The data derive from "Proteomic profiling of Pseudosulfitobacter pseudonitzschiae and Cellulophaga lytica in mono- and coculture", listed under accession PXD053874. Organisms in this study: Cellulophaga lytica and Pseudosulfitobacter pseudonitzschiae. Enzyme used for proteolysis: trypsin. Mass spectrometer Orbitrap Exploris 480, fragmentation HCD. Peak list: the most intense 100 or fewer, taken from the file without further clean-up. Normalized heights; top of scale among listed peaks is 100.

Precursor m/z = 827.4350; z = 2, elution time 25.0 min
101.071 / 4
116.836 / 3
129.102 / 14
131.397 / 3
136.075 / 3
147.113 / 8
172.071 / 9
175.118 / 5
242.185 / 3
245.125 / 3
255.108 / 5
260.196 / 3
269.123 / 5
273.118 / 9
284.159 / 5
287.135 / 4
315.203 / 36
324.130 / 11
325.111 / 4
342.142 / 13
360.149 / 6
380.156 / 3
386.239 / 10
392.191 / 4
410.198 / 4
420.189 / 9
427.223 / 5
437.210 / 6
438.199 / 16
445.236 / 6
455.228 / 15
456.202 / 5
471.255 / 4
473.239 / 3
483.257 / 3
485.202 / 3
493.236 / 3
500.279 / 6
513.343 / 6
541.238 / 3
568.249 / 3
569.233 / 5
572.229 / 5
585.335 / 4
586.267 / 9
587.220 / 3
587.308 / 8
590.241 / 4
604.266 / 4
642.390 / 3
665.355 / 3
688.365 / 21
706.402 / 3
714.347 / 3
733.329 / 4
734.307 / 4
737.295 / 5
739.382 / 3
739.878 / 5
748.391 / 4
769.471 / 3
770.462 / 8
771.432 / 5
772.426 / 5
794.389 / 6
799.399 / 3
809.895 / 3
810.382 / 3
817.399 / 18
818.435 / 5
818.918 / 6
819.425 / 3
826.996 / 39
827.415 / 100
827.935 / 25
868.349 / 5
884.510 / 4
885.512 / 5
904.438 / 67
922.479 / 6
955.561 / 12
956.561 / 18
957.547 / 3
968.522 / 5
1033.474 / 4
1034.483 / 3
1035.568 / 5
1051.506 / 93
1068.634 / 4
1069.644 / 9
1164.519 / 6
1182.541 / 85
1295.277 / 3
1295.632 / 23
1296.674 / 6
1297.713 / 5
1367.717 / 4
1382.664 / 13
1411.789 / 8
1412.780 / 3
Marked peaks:
147.113	y1 +K
260.196	y2 +L
665.355	y5 +QYN
794.389	y6 +E
922.479	y7 +K
1035.568	y8 +L
1296.674	y10 +NF
1367.717	y11 +A
748.391	y12++ +Q
287.135	b3 +GTQ
129.102	y1-H2O
242.185	y2-H2O
739.382	y12-H2O++
739.878	y12-NH3++
269.123	b3-H2O
714.347	b7-H2O
818.435	precursor-H2O++
818.918	precursor-NH3++
101.071	imm(Q)
136.075	imm(Y)
819.425	precursor-NH3++ 13C
Best candidate: GTQANFLKEQYNLK
Confidence: probable, 90%
Molecular formula: C74H116N20O23
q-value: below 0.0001
Protein match: Adenylate kinase (adk, F0REF9)
Protein positions: 193-206
Order not fixed by the main ion series: G1-T2, N5-F6, Q10-N12
Probable second peptide in the scan: GNTSLMFSETSNAPAK, 2+, precursor 827.89. Ions: b2 172.071, b3 273.118, b4 360.149, y5 500.279, y6 587.308, b6 604.266, y8 817.399, y11 1182.541